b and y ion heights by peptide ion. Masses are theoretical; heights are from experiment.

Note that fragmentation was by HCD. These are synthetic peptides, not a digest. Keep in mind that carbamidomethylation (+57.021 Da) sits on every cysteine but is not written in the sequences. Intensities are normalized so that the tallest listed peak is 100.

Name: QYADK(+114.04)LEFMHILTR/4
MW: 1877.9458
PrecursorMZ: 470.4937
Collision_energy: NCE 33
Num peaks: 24
175.119 21 y1
251.671 3 y4++
276.167 22 y2
292.129 5 b2
320.200 74 y5++
363.166 4 b3
385.721 32 y6++
387.215 4 y9+++
389.251 88 y3
459.255 67 y7++
467.927 3 y10+++
502.335 100 y4
506.270 5 y11+++
523.776 76 y8++
529.949 5 y12+++
580.318 59 y9++
639.394 90 y5
701.387 8 y10++
758.901 4 y11++
770.434 35 y6
794.419 2 y12++
917.503 22 y7
1046.545 13 y8
1159.629 4 y9

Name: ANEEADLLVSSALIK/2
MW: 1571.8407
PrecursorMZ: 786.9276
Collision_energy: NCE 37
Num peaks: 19
147.113 32 y1
186.087 100 b2
260.197 43 y2
315.130 44 b3
373.281 29 y3
444.173 16 b4
444.318 23 y4
515.210 5 b5
531.350 24 y5
618.382 71 y6
630.237 7 b6
717.451 59 y7
743.321 5 b7
830.535 52 y8
943.619 26 y9
1058.646 31 y10
1129.683 27 y11
1258.725 11 y12
1387.768 5 y13

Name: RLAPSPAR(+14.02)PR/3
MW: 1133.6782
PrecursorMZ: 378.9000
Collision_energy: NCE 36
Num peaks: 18
175.119 21 y1
270.192 12 b2
272.172 23 y2
305.693 17 y5++
341.230 100 b3
349.209 5 y6++
397.735 26 y7++
432.264 2 b8++
433.254 24 y8++
480.791 2 b9++
489.796 17 y9++
513.326 2 y4
525.314 30 b5
610.378 9 y5
693.404 5 b7
697.410 4 y6
794.463 6 y7
865.500 1 y8

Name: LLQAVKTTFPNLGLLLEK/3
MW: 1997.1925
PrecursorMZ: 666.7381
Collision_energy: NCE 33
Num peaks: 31
147.113 21 y1
227.175 57 b2
276.155 26 y2
355.234 28 b3
389.239 37 y3
393.260 2 y7++
426.271 28 b4
498.808 65 y9++
502.324 38 y4
525.340 16 b5
572.342 7 y10++
615.408 16 y5
653.434 1 b6
672.429 100 y6
737.437 24 y13++
754.482 7 b7
785.513 46 y7
786.972 7 y14++
805.487 2 b15++
822.490 10 y15++
855.530 14 b8
886.519 12 y16++
899.556 42 y8
943.062 5 y17++
996.609 98 y9
1002.598 15 b9
1143.677 16 y10
1213.694 4 b11
1244.725 16 y11
1345.773 23 y12
1473.868 4 y13

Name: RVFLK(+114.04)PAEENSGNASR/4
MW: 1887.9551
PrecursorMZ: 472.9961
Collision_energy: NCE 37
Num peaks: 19
175.119 53 y1
256.177 16 b2
262.151 50 y2
333.188 68 y3
379.737 20 b5++
403.245 47 b3
428.264 5 b6++
447.231 79 y4
504.252 69 y5
516.329 100 b4
528.303 4 b8++
566.255 8 y11++
591.284 38 y6
687.324 9 y12++
705.327 24 y7
758.467 35 b5
834.370 15 y8
963.413 23 y9
1034.450 25 y10

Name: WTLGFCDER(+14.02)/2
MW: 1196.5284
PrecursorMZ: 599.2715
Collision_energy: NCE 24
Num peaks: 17
189.135 4 y1
288.134 41 b2
318.177 18 y2
370.655 3 y5++
399.166 3 y6++
401.218 2 b3
433.204 7 y3
455.708 34 y7++
458.240 4 b4
506.232 5 y8++
593.235 32 y4
605.308 4 b5
740.303 19 y5
797.325 78 y6
880.366 4 b7
910.409 100 y7
1011.456 28 y8

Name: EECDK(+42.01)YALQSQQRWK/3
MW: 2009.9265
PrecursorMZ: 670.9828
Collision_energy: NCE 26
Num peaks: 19
147.113 2 y1
259.092 7 b2
333.192 1 y2
416.725 10 y6++
480.754 13 y7++
489.293 2 y3
537.296 21 y8++
572.815 57 y9++
617.352 3 y4
654.346 100 y10++
739.399 41 y11++
745.410 3 y5
796.913 72 y12++
832.442 9 y6
876.928 73 y13++
941.449 4 y14++
960.501 6 y7
1073.585 3 y8
1144.622 3 y9

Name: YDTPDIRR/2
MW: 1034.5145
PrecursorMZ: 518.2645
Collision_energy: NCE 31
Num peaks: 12
175.119 9 y1
279.098 10 b2
280.169 2 y4++
328.696 12 y5++
379.219 100 y6++
380.145 3 b3
436.733 3 y7++
444.304 7 y3
559.331 1 y4
592.225 1 b5
656.384 5 y5
861.410 2 b7

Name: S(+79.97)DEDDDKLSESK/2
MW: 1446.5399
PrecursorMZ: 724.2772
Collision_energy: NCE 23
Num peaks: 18
147.113 9 y1
234.145 90 y2
363.187 16 y3
450.219 36 y4
518.743 18 y9++
527.102 10 b4
563.304 19 y5
583.265 100 y10++
640.778 60 y11++
642.129 9 b5
691.398 24 y6
757.156 12 b6
806.425 19 y7
885.251 14 b7
921.452 34 y8
998.335 15 b8
1036.479 38 y9
1214.410 47 b10

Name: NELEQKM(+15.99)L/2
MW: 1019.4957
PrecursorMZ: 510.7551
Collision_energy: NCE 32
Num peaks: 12
132.102 14 y1
244.093 100 b2
279.137 33 y2
357.177 37 b3
389.212 4 y6++
407.232 48 y3
486.219 6 b4
535.291 26 y4
664.333 34 y5
742.373 7 b6
777.417 55 y6
889.408 5 b7